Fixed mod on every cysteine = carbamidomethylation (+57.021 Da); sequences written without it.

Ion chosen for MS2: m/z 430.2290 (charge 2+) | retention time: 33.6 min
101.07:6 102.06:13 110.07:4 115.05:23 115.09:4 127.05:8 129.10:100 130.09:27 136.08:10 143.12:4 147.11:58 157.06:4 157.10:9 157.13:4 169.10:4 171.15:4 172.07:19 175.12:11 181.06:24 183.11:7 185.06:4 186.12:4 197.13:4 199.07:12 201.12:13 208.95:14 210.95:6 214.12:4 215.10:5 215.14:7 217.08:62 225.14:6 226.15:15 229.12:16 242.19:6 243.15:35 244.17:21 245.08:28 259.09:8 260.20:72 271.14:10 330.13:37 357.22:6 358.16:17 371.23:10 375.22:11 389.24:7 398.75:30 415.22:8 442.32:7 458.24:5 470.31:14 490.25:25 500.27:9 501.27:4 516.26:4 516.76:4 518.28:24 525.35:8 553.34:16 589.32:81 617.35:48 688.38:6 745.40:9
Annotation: {"129.10": "y1-H2O", "589.32": "y5", "260.20": "y2", "147.11": "y1", "330.13": "internal-VDD", "243.15": "a4", "130.09": "y1-NH3", "490.25": "y4", "115.05": "b2", "172.07": "b3", "375.22": "y3", "271.14": "b4", "745.40": "y7", "242.19": "y2-H2O", "688.38": "y6", "214.12": "internal-GGV"}
Best candidate: GGGVVDDIK
Match confidence: 0.99
Alternative assignments: n/a
Modifications: none
Chemical formula: C36H62N10O14
Theoretical neutral mass: 858.4447 Da
Precursor error: -1.5 ppm
Explained intensity: 48%
Cleavages seen: 7 of 8
Termini: one end was not made by the enzyme

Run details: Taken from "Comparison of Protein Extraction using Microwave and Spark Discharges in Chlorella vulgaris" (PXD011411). The sample material stems from Chlorella vulgaris. Sample conditions: material: whole cells; treatment: spark discharge; extract: pellet; time: directly processed. The digest was prepared with trypsin. Instrument: Q Exactive (fragmentation by HCD).